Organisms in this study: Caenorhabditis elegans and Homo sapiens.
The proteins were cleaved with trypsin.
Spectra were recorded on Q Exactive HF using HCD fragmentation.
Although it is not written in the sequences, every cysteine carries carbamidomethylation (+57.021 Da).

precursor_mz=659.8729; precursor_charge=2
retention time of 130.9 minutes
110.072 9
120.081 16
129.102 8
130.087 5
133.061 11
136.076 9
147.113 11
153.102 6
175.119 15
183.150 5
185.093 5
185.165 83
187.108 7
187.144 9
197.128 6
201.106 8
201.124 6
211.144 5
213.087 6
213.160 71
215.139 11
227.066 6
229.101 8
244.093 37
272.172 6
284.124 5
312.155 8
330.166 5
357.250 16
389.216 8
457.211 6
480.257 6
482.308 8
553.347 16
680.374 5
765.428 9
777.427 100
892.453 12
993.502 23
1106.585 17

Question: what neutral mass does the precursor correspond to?
M = (m/z − 1.00728) × 2 = 1317.731 Da.

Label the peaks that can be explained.
777.43 -> y7 | 185.17 -> a2 | 213.16 -> b2 | 993.50 -> y9 | 1106.59 -> y10 | 120.08 -> imm(F) | 175.12 -> y1 | 892.45 -> y8 | 215.14 -> int. IT | 187.14 -> int. IT-CO | 312.16 -> int. ITD-H2O | 389.22 -> y7^2+ | 197.13 -> int. IT-H2O | 480.26 -> y4 | 201.12 -> int. SL | 213.09 -> int. DP | 330.17 -> int. ITD | 680.37 -> y6 | 185.09 -> int. PS

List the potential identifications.
  LVITDPSLFSAR | 0.99